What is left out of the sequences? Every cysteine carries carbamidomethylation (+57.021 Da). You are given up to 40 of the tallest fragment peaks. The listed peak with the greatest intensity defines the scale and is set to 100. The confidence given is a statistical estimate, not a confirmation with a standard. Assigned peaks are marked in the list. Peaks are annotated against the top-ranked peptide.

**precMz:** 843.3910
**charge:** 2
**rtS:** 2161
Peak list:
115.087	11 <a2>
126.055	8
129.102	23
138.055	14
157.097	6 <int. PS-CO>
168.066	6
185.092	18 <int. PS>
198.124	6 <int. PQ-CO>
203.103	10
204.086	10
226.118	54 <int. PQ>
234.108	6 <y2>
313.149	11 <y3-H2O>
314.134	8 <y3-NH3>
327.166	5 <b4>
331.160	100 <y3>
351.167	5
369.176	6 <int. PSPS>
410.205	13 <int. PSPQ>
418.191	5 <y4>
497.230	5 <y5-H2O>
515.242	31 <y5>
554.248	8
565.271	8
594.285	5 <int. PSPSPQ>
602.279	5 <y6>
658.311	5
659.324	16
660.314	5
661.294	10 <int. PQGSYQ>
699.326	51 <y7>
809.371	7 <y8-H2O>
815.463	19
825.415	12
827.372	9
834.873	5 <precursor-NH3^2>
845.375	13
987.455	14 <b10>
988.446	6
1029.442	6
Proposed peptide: AAPSPQGSYQPSPSPQS
How sure: probable
Chemical formula: C72H108N20O27; Theoretical neutral mass: 1684.7693 Da; Precursor mass error: -1.1 ppm; Intensity explained: 68%; Bond coverage: 7 of 16; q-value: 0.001; Source protein: Transcription elongation factor SPT5 (Supt5h, O55201); Protein positions: 888-904; Organism: Mus musculus

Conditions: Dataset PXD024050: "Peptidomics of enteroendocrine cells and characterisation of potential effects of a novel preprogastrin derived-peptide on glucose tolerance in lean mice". Sample origin: Mus musculus. Was there a digestion step? No, the peptides were measured without protease treatment. Spectra were acquired on Q Exactive.